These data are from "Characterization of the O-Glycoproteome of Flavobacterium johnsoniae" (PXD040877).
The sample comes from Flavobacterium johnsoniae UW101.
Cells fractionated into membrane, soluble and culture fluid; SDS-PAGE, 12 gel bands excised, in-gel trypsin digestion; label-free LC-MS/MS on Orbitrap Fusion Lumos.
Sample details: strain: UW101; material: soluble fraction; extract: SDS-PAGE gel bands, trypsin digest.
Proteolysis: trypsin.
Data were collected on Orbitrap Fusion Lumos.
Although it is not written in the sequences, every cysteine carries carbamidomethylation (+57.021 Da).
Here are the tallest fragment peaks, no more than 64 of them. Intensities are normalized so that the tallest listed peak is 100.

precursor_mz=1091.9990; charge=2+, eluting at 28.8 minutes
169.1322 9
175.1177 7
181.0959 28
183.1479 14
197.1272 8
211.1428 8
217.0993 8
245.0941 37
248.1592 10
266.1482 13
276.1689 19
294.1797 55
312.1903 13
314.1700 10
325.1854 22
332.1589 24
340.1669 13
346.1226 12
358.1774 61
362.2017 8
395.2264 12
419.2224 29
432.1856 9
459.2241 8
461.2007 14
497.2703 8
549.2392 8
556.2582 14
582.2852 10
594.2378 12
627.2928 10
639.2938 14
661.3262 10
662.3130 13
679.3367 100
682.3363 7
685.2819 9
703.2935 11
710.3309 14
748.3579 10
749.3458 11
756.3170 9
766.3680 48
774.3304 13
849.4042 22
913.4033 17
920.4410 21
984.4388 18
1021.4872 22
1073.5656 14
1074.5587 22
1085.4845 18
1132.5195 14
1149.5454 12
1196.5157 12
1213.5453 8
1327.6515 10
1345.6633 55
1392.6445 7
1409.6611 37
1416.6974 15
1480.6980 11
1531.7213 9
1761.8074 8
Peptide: M[Oxidation]PITEDAPVQTAM[Oxidation]SPYGNTK 0.99
Modifications: oxidation on M1 and oxidation on M13 | Monoisotopic mass: 2181.9922 Da | Mass error: -4.0 ppm | Share of listed intensity explained: 85% | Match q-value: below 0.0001 | Protein: UDP-glucose 4-epimerase (Fjoh_1728, A5FJ52) | Residues: 135-154 | Organism: Flavobacterium johnsoniae | Precursor neutral mass: 2181.983 Da | Order not shown by the fragments: M1-P2, E5-D6, P8-V9, T19-K20
Peaks accounted for: 169.1322 internal PV-CO; 181.0959 b2-CH4SO; 183.1479 internal PI-CO; 197.1272 internal PV; 211.1428 internal PI; 217.0993 a2; 245.0941 b2; 248.1592 y2; 294.1797 b3-CH4SO; 312.1903 internal PIT; 325.1854 internal PVQ; 340.1669 b3-H2O; 346.1226 internal TED; 358.1774 b3; 362.2017 y3; 395.2264 b4-CH4SO; 419.2224 y4; 432.1856 internal PYGN; 459.2241 b4; 497.2703 internal PVQTA; 556.2582 internal PITED; 582.2852 y5; 627.2928 internal PITEDA; 639.2938 b6-CH4SO; 661.3262 y6-H2O; 662.3130 y6-NH3; 679.3367 y6; 685.2819 b6-H2O; 703.2935 b6; 710.3309 b7-CH4SO; 748.3579 y7-H2O; 749.3458 y7-NH3; 756.3170 b7-H2O; 766.3680 y7; 774.3304 b7; 849.4042 y8-CH4SO; 913.4033 y8; 920.4410 y9-CH4SO; 984.4388 y9; 1021.4872 y10-CH4SO; 1085.4845 y10; 1149.5454 y11-CH4SO; 1196.5157 y11-NH3; 1213.5453 y11; 1345.6633 y13-CH4SO; 1392.6445 y13-NH3; 1409.6611 y13; 1416.6974 y14-CH4SO; 1480.6980 y14; 1531.7213 y15-CH4SO; 1761.8074 y17-CH4SO